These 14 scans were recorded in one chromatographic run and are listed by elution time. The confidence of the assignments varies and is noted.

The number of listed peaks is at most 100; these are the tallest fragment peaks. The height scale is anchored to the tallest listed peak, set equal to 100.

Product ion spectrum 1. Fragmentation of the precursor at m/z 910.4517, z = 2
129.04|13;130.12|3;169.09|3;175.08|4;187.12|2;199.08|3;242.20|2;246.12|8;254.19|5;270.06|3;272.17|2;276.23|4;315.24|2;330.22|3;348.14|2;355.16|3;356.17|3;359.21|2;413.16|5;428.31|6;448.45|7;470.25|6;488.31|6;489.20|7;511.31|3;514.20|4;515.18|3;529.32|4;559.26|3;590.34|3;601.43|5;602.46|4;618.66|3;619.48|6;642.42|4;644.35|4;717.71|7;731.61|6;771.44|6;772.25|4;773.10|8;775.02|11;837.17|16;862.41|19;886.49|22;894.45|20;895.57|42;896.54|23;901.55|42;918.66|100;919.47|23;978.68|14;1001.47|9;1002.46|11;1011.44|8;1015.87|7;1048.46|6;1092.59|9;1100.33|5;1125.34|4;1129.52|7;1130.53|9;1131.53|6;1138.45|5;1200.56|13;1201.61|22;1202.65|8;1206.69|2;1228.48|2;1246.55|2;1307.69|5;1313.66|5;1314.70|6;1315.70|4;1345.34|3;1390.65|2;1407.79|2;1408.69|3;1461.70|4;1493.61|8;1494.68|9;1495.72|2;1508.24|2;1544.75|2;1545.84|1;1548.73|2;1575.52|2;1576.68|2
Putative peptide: GTLSFIAKDDEGATHEK as its M+1 isotope
Match confidence: high
Molecular formula: C78H123N21O29
Calculated monoisotopic mass: 1817.8796 Da
Protein: AP-3 complex subunit delta-1 (Ap3d1, O54774)
Assigned peaks:
276.23,y2
413.16,y3
514.20,y4
642.42,y6
771.44,y7
886.49,y8
1001.47,y9
1129.52,y10
1200.56,y11
1313.66,y12
272.17,b3
359.21,b4
619.48,b6
1048.46,b10
837.17,b16^2
129.04,y1-H2O
254.19,b3-H2O
488.31,b5-H2O
601.43,b6-H2O
1206.69,a12

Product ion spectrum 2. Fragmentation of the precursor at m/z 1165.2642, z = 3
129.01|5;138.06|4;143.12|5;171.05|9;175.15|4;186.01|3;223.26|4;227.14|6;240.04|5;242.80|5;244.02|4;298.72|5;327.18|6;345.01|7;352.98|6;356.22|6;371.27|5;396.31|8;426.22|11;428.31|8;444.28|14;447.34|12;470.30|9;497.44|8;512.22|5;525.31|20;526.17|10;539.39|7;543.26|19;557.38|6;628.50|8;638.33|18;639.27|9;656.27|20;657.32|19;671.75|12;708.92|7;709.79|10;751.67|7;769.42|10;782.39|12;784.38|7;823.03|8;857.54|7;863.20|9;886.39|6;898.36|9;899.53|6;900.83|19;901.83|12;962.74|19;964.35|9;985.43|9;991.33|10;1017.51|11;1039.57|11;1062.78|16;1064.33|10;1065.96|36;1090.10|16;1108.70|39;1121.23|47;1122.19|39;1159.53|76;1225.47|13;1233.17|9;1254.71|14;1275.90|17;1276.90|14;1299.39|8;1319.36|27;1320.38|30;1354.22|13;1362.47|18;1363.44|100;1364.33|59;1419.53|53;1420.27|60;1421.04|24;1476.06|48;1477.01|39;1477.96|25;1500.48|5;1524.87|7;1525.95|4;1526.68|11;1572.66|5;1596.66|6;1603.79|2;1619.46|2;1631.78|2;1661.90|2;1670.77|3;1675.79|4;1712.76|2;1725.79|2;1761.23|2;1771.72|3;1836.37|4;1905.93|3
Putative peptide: AVEGSVLISSSSDHSLTVWKELEQKPTHHYK as its M+1 isotope
Match confidence: medium
Could also be: AVEGSVLISSSSDHSLTVWKELEQ[Deamidated]KPTHHYK (very low)
Deamidation and a 13C precursor both add about 1 Da.
Protein: WD repeat-containing protein 81 (Wdr81, Q5ND34)
Assigned peaks, taking the likeliest candidate:
447.34,y3
782.39,y6
962.74,y15^2
1062.78,y17^2
708.92,y17^3
1275.90,y21^2
1319.36,y22^2
1362.47,y23^2
1419.53,y24^2
1476.06,y25^2
1017.51,y26^3
1661.90,y29^2
1108.70,y29^3
171.05,b2
444.28,b5
543.26,b6
656.27,b7
769.42,b8
1670.77,b17
129.01,y1-H2O
1905.93,y15-H2O
426.22,b5-H2O
525.31,b6-H2O
638.33,b7-H2O
143.12,a2
639.27,b7-H2O+i

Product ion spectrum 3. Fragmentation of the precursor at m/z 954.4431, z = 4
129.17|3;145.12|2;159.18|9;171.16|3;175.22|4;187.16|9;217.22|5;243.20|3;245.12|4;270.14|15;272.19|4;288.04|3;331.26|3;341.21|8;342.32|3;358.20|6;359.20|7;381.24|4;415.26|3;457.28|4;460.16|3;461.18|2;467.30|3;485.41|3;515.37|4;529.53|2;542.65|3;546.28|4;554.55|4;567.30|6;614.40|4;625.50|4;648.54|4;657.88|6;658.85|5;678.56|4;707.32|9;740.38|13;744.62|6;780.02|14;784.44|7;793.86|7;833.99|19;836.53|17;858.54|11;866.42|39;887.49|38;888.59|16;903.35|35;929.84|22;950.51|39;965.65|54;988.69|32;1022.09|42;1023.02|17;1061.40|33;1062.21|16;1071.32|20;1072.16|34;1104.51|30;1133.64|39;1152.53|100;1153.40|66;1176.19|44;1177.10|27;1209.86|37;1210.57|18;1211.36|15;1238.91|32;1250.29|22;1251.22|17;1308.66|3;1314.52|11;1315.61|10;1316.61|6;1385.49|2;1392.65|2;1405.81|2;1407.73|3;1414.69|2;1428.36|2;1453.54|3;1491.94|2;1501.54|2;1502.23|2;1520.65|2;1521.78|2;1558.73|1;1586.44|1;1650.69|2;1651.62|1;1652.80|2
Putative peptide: VSTAGSEGDRPEQPFIVLSQEEYGEHHSSIMHCR as its M+2 isotope
Match confidence: high
Molecular formula: C161H246N48O56S2
Calculated monoisotopic mass: 3811.7319 Da
Protein: WD repeat-containing protein 91 (Wdr91, Q7TMQ7)
Assigned peaks:
175.22,y1
415.26,y3
546.28,y4
965.65,y16^2
1022.09,y17^2
1071.32,y18^2
1250.29,y21^2
833.99,y21^3
1061.40,y27^3
1104.51,y28^3
1152.53,y30^3
1176.19,y31^3
1209.86,y32^3
1238.91,y33^3
187.16,b2
288.04,b3
359.20,b4
1314.52,b13
657.88,b13^2
1558.73,b15
780.02,b15^2
836.53,b16^2
270.14,b3-H2O
341.21,b4-H2O
614.40,b7-H2O
159.18,a2
1133.64,b31^3 or y29^3
1315.61,b13+i

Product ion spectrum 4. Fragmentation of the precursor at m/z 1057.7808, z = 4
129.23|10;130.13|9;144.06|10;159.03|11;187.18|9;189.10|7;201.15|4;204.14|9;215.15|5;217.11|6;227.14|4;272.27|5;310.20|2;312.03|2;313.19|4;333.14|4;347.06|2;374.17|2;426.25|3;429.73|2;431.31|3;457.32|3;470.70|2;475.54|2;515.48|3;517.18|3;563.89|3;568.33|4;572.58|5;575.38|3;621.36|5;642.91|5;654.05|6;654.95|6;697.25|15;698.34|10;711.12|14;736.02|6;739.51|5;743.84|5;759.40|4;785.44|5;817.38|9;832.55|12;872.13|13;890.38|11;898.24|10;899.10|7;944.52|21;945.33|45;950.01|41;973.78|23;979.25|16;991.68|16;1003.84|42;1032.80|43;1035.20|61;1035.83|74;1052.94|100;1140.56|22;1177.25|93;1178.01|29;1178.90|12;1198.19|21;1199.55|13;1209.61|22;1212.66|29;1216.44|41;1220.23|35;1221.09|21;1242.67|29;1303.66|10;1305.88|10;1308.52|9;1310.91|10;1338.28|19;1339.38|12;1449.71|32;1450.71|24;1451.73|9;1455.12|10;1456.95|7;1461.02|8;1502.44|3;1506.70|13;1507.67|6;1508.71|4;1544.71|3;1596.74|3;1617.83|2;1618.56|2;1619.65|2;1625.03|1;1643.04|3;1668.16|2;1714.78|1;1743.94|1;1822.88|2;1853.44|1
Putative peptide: TLTDHEPSGIVRVEAHPENNRPIIQIPSSTEGEGSGSWK as its M+3 isotope
Match confidence: medium
Could also be: TLTDHEPSGIVRVEAHPENN[Deamidated]RPIIQIPSSTEGEGSGSWK as its M+2 isotope (very low); TLTDHEPSGIVRVEAHPEN[Deamidated]NRPIIQIPSSTEGEGSGSWK as its M+2 isotope (very low); TLTDHEPSGIVRVEAHPENNRPIIQ[Deamidated]IPSSTEGEGSGSWK as its M+2 isotope (very low)
Deamidation and a 13C precursor both add about 1 Da.
Protein: Phospholipid phosphatase-related protein type 4 (Plppr4, Q7TME0)
Assigned peaks, taking the likeliest candidate:
333.14,y2
621.36,y6
1308.52,y13
1310.91,y24^2
1220.23,y34^3
215.15,b2
431.31,b4
568.33,b5
697.25,b6
654.05,b12^2
872.13,b16^2
1140.56,b31^3
129.23,y1-H2O
187.18,a2
1506.70,a14
1177.25,b21^2 or y33^3
159.03,imm(W)

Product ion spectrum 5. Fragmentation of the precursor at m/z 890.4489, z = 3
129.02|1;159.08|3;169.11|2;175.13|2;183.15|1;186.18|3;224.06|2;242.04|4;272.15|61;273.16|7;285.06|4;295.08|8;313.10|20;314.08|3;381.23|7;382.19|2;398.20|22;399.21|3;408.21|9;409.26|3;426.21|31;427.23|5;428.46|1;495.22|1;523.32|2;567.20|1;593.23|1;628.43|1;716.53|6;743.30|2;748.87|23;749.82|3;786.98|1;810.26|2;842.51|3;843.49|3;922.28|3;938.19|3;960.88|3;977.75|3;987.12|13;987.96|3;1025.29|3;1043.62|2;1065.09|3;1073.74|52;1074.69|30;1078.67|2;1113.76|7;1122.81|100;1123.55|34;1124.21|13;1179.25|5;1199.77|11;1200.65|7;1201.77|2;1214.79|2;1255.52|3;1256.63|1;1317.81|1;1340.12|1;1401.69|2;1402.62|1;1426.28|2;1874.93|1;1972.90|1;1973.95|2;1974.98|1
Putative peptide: SGPALPPEGTLARS[Phospho]PSIDSIQKDPR
Match confidence: medium
Could also be: SGPALPPEGT[Phospho]LARSPSIDSIQKDPR (very low)
The site of the modification is ambiguous.
Protein: Catenin delta-2 (Ctnnd2, O35927)
Assigned peaks, taking the likeliest candidate:
175.13,y1
272.15,y2
843.49,y7
1255.52,y11
960.88,y17^2
1122.81,y20^2
748.87,y20^3
1179.25,y21^2
842.51,y23^3
242.04,b3
313.10,b4
426.21,b5
1199.77,b23^2
1065.09,y19-H2O^2
1113.76,y20-H2O^2
295.08,b4-H2O
408.21,b5-H2O
285.06,a4
398.20,a5
1073.74,y20-H3PO4^2 or y19^2
409.26,b5-H2O+i
427.23,b5+i
1256.63,y11+i

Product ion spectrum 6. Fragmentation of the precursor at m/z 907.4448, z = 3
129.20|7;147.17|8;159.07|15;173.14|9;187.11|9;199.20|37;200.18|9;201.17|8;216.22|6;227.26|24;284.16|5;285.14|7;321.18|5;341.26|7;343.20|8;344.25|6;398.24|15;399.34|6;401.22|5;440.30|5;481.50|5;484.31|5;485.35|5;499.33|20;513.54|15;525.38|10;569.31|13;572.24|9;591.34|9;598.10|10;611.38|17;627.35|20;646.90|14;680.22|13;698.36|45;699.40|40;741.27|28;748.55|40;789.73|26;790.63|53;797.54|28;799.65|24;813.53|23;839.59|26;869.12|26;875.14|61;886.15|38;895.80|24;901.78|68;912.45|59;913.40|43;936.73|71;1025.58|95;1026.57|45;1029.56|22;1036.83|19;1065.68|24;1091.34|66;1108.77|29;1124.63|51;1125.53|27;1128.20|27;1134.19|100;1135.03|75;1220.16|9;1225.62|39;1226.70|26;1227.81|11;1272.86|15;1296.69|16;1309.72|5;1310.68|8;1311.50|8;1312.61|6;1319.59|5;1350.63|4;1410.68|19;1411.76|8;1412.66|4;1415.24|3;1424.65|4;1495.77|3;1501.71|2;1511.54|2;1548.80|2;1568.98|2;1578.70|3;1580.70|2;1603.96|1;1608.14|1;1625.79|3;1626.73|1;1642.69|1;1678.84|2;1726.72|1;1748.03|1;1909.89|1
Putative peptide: WRS[Phospho]LGSLSQGSANATVLDVAQTGGHK
Match confidence: low
Could also be: WRSLGS[Phospho]LSQGSANATVLDVAQTGGHK (very low); WRSLGSLS[Phospho]QGSANATVLDVAQTGGHK (very low)
The site of the modification is ambiguous.
Protein: Rap guanine nucleotide exchange factor 2 (Rapgef2, Q8CHG7)
Assigned peaks, taking the likeliest candidate:
147.17,y1
284.16,y2
341.26,y3
398.24,y4
627.35,y6
698.36,y7
797.54,y8
912.45,y9
1025.58,y10
513.54,y10^2
1124.63,y11
1225.62,y12
1296.69,y13
1410.68,y14
741.27,y15^2
1625.79,y17
813.53,y17^2
343.20,b2
680.22,b5
484.31,b8^2
1310.68,b12
1424.65,b13
1495.77,b14
748.55,b14^2
129.20,y1-H2O
525.38,b4-H3PO4
1578.70,b15-H2O
799.65,b16-H3PO4^2
499.33,y5 or b9-H3PO4^2
839.59,b16-H2O^2 or y25-H2O^3
875.14,p-H3PO4^3
901.78,p-H2O^3
159.07,imm(W)
913.40,y9+i
1026.57,y10+i
1125.53,y11+i
1226.70,y12+i
1311.50,b12+i
1411.76,y14+i
1626.73,y17+i

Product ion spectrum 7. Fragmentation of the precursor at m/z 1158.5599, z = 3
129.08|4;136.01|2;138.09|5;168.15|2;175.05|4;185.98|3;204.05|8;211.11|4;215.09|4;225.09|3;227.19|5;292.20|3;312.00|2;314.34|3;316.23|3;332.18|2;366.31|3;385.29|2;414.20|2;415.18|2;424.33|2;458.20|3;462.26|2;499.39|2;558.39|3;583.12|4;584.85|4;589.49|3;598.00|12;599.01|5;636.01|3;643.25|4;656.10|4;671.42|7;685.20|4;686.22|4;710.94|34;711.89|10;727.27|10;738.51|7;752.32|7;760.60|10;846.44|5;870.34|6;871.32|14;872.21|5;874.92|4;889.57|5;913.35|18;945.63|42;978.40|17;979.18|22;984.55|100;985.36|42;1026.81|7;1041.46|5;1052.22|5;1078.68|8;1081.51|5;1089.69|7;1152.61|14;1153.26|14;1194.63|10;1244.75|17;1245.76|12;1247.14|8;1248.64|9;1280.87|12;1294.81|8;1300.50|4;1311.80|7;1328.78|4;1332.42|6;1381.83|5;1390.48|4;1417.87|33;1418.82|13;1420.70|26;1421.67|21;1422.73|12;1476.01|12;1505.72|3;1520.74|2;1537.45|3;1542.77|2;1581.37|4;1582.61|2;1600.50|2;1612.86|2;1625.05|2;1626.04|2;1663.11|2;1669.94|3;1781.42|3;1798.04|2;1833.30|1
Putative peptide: HSSSGSLAWAPDDEVEADVVPEPVAGAQPAAEKR as its M+1 isotope
Match confidence: high
Molecular formula: C149H230N42O54
Calculated monoisotopic mass: 3471.6543 Da
Protein: Arf-GAP with GTPase, ANK repeat and PH domain-containing protein 1 (Agap1, E9Q3K3)
Assigned peaks:
175.05,y1
671.42,y6
1194.63,y12
598.00,y12^2
1420.70,y14
710.94,y14^2
760.60,y15^2
1280.87,y25^2
1581.37,y31^2
225.09,b2
312.00,b3
727.27,b8
913.35,b9
984.55,b10
1026.81,b20^2
415.18,y3-NH3
1152.61,p-H2O^3
985.36,b10+i
1421.67,y14+i

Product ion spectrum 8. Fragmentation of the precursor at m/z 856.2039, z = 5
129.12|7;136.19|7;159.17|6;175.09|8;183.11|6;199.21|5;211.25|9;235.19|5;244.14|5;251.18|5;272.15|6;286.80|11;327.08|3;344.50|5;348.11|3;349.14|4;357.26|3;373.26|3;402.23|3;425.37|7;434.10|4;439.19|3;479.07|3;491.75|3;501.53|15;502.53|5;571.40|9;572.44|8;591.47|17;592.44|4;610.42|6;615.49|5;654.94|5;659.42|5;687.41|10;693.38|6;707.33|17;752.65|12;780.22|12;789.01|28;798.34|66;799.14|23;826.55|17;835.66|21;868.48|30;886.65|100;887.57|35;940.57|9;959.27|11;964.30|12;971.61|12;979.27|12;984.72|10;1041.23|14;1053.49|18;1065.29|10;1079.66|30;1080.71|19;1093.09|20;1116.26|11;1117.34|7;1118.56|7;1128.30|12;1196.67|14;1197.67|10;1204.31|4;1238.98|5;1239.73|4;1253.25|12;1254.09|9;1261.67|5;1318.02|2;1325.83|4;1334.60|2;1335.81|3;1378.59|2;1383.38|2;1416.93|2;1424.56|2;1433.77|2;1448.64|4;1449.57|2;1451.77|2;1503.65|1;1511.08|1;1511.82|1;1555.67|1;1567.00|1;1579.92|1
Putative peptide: SSIHNFMTHPEFRIEDSEPHIPLIDDTDAEDDAPTKR as its M+1 isotope
Match confidence: fairly high
Molecular formula: C184H279N51O65S
Calculated monoisotopic mass: 4274.9815 Da
Protein: Plasma membrane calcium-transporting ATPase 1 (Atp2b1, G5E829)
Assigned peaks:
251.18,y4^2
286.80,y5^2
687.41,y6
1448.64,y13
886.65,y16^2
707.33,y19^3
425.37,b4
971.61,b16^2
1079.66,b18^2
1128.30,b19^2
752.65,b19^3
1196.67,b20^2
798.34,b20^3
1253.25,b21^2
868.48,b22^3
1449.57,y13+i

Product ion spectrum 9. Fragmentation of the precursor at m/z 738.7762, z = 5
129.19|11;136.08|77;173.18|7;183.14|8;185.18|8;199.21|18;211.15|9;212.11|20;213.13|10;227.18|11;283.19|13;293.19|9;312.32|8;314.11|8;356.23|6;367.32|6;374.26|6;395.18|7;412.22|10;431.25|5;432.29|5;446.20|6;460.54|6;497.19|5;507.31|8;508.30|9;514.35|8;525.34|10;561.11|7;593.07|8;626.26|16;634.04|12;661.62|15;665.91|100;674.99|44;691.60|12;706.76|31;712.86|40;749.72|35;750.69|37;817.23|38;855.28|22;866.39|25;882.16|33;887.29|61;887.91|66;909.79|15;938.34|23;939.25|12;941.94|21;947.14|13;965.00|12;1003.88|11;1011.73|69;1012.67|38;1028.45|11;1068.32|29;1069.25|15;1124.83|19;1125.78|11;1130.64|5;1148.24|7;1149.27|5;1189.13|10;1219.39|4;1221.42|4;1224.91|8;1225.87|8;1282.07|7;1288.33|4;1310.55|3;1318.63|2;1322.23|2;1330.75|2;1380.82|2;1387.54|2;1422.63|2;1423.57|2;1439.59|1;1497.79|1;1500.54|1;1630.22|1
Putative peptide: GGGYENESAYPNAELIFLEIHNIHVMRESLRK as its M+3 isotope
Match confidence: fairly high
Molecular formula: C163H252N46O50S
Calculated monoisotopic mass: 3685.8311 Da
Protein: Phosphatidylinositol-3-phosphate phosphatase MTMR1 (Mtmr1, Q9Z2C4)
Assigned peaks:
460.54,y7^2
938.34,y15^2
1011.73,y16^2
674.99,y16^3
1068.32,y17^2
712.86,y17^3
1124.83,y18^2
1189.13,y19^2
1224.91,y20^2
1282.07,y21^2
887.29,y22^3
941.94,y23^3
1028.45,b10
1310.55,b13
1439.59,b14
129.19,y1-H2O
446.20,b5-H2O
561.11,b6-NH3
1221.42,b12-H2O
817.23,y13^2 or y20^3
136.08,imm(Y)

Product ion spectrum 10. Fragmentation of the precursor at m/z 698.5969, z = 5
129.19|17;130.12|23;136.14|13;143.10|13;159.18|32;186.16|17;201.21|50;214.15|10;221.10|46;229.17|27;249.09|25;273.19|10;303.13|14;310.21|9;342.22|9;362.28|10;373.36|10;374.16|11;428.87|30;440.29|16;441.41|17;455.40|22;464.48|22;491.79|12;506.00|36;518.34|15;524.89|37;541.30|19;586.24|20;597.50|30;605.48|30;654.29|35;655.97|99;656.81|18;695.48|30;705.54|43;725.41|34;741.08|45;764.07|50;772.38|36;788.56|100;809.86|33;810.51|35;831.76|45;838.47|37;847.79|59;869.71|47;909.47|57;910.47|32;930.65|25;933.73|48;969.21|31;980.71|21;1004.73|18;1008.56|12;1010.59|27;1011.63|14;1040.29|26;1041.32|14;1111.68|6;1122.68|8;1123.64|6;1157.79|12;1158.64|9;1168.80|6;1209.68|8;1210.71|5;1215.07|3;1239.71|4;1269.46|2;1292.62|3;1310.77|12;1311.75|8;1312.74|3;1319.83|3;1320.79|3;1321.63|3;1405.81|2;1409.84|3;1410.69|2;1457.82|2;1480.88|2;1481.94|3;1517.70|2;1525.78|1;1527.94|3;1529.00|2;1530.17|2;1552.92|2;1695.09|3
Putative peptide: LSGKPVLWEPLVHAPLQAAAVTSNVAIALTHQR as its M+1 isotope
Match confidence: high
Molecular formula: C159H259N45O43
Calculated monoisotopic mass: 3486.9463 Da
Protein: Potassium/sodium hyperpolarization-activated cyclic nucleotide-gated channel 3 (Hcn3, O88705)
Assigned peaks:
303.13,y2
440.29,y3
221.10,y3^2
541.30,y4
654.29,y5
725.41,y6
838.47,y7
909.47,y8
455.40,y8^2
1008.56,y9
1122.68,y10
1209.68,y11
605.48,y11^2
1310.77,y12
655.97,y12^2
1409.84,y13
705.54,y13^2
1480.88,y14
741.08,y14^2
1239.71,y24^2
201.21,b2
695.48,b7
441.41,b8^2
1010.59,b9
506.00,b9^2
1319.83,b12
1527.94,b14
869.71,b16^2
933.73,b17^2
969.21,b18^2
1004.73,b19^2
1040.29,b20^2
1292.62,y12-H2O
159.18,imm(W)
910.47,y8+i
1011.63,b9+i
1123.64,y10+i
1210.71,y11+i
1311.75,y12+i
1410.69,y13+i
1529.00,b14+i

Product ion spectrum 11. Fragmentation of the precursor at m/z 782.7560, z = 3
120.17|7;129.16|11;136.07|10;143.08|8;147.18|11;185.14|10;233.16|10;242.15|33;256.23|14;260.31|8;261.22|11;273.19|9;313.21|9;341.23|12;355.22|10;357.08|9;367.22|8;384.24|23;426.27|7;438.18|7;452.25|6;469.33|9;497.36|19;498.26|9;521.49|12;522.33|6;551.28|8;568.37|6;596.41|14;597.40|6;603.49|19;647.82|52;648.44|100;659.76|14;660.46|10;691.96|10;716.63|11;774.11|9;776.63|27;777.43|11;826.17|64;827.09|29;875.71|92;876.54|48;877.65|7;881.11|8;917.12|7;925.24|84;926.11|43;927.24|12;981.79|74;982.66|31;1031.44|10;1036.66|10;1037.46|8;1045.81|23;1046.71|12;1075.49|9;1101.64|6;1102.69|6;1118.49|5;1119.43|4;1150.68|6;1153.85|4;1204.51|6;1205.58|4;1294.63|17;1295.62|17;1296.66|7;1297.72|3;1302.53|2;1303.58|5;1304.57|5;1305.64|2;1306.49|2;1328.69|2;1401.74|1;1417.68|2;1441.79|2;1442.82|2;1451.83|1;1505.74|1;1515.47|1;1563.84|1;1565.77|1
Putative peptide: AALQLVVSPGDPREYLDNFIK as its M+1 isotope
Match confidence: high
Molecular formula: C107H169N27O32
Calculated monoisotopic mass: 2344.2427 Da
Protein: Serine/threonine-protein kinase PAK 5 (Pak5, Q8C015)
Assigned peaks:
147.18,y1
260.31,y2
261.22,y4^2
1294.63,y10
647.82,y10^2
1563.84,y13
826.17,y14^2
551.28,y14^3
875.71,y15^2
925.24,y16^2
981.79,y17^2
1045.81,y18^2
143.08,b2
256.23,b3
384.24,b4
497.36,b5
596.41,b6
129.16,y1-H2O
242.15,y2-H2O
1036.66,y18-H2O^2
367.22,b4-NH3
568.37,a6
521.49,y8^2 or y4
776.63,p-H2O^3
120.17,imm(F)
136.07,imm(Y)
597.40,b6+i
1295.62,y10+i

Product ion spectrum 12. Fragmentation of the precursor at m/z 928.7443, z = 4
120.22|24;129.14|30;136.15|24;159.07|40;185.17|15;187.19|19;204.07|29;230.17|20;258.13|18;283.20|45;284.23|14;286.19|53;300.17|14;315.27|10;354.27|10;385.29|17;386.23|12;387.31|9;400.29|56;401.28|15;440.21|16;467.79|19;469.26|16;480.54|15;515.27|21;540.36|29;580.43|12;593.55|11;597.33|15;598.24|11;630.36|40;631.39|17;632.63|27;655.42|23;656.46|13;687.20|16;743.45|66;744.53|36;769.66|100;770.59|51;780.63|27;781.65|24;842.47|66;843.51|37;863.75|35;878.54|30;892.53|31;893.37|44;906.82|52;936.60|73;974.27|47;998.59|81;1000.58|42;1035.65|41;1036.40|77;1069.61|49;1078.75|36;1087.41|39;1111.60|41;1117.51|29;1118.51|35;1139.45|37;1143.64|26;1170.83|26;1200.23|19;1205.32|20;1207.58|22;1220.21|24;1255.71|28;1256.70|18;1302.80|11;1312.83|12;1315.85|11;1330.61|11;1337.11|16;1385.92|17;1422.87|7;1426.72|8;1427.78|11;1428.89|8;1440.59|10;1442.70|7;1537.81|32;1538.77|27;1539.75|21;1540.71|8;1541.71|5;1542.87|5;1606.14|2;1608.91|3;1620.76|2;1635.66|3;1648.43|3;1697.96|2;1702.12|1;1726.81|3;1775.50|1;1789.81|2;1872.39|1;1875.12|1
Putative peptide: VWVNGVKPGVVQYLGETQFAPGQWAGVVLDDPVGK as its M+2 isotope
Match confidence: fairly high
Molecular formula: C173H261N43O48
Calculated monoisotopic mass: 3708.9304 Da
Assigned peaks:
204.07,y2
400.29,y4
515.27,y5
630.36,y6
743.45,y7
842.47,y8
998.59,y10
1069.61,y11
1255.71,y12
1537.81,y15
769.66,y15^2
1608.91,y16
878.54,y17^2
1606.14,y31^2
286.19,b2
385.29,b3
655.42,b6
469.26,b9^2
632.63,b12^2
1426.72,b13
863.75,b16^2
1087.41,b20^2
129.14,y1-H2O
187.19,y2-NH3
1422.87,y14-H2O
1697.96,a16
258.13,y5^2 or a2
120.22,imm(F)
136.15,imm(Y)
159.07,imm(W)
401.28,y4+i
631.39,y6+i
744.53,y7+i
843.51,y8+i
1256.70,y12+i
1538.77,y15+i

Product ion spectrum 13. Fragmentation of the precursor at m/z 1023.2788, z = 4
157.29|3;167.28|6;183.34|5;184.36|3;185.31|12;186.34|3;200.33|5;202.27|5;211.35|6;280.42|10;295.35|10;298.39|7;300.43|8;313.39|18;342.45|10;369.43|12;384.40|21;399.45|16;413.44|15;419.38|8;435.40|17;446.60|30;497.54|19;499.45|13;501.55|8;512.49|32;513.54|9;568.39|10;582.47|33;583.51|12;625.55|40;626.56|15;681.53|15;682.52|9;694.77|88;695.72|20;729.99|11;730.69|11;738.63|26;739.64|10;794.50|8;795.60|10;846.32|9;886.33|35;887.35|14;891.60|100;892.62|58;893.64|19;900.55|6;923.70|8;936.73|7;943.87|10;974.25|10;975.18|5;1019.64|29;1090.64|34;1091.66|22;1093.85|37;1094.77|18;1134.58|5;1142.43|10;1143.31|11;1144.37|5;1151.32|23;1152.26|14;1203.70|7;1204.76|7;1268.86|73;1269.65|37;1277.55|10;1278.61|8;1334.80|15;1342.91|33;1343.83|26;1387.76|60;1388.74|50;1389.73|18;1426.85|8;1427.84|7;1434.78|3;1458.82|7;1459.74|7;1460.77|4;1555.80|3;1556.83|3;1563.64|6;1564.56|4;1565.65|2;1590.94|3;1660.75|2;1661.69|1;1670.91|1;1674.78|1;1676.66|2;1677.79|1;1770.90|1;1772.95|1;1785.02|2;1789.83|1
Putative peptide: IDLAVLLGKTPSSM[Oxidation]ENDSSNLDPSQAPSLAQPLVFSNSK as its M+3 isotope
Match confidence: medium
Could also be: IDLAVLLGKTPSSMENDSSNLDP[Oxidation]SQAPSLAQPLVFSNSK as its M+3 isotope (very low)
The site of the modification is ambiguous.
Assigned peaks, taking the likeliest candidate:
435.40,y4
582.47,y5
681.53,y6
794.50,y7
891.60,y8
446.60,y8^2
1019.64,y9
1090.64,y10
1203.70,y11
1387.76,y13
694.77,y13^2
1458.82,y14
729.99,y14^2
886.33,y17^2
943.87,y18^2
342.45,b3
413.44,b4
512.49,b5
625.55,b6
313.39,b6^2
738.63,b7
795.60,b8
923.70,b9
211.35,b2-H2O
513.54,b5+i
583.51,y5+i
626.56,b6+i
739.64,b7+i
892.62,y8+i
1091.66,y10+i
1388.74,y13+i
1459.74,y14+i

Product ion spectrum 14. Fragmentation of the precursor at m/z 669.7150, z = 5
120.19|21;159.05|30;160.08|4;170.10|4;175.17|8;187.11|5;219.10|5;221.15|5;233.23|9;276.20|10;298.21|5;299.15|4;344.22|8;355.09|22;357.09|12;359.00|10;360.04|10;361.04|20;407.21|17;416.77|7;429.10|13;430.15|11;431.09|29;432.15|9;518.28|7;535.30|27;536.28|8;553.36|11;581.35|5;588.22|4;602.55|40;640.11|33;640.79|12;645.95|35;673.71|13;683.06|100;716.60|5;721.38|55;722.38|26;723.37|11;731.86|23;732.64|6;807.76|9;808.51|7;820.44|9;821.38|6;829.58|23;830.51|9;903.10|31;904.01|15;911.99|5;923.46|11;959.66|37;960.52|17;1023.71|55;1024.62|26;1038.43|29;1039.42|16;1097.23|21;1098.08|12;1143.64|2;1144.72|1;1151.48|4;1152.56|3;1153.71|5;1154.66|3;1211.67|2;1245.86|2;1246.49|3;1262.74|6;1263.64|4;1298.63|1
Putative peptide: VGHGDDNHADADRSPIFLQFIDCVWQMTR as its M+1 isotope
Match confidence: high
Molecular formula: C145H215N43O45S2
Calculated monoisotopic mass: 3342.5299 Da
Protein: Phosphatidylinositol-3-phosphate phosphatase MTMR1 (Mtmr1, Q9Z2C4)
Assigned peaks:
175.17,y1
276.20,y2
407.21,y3
535.30,y4
721.38,y5
820.44,y6
923.46,y7
1038.43,y8
1151.48,y9
1298.63,y10
581.35,b6
416.77,b8^2
829.58,b16^2
903.10,b17^2
959.66,b18^2
640.11,b18^3
1023.71,b19^2
683.06,b19^3
1097.23,b20^2
731.86,b20^3
1153.71,b21^2
807.76,b22^3
1262.74,b23^2
518.28,y4-NH3
602.55,b17^3 or b12^2
120.19,imm(F)
159.05,imm(W)
536.28,y4+i
722.38,y5+i
821.38,y6+i
1039.42,y8+i
1152.56,y9+i

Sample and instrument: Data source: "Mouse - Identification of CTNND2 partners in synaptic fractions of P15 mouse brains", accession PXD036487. The sample was prepared from Mus musculus. Sample conditions: strain: Swiss; material: brain synaptic membrane fraction; time: postnatal day 15. The proteins were cleaved with trypsin. Instrument = Orbitrap Fusion; fragmentation = HCD. Expect fragment mass errors of up to 0.5 m/z.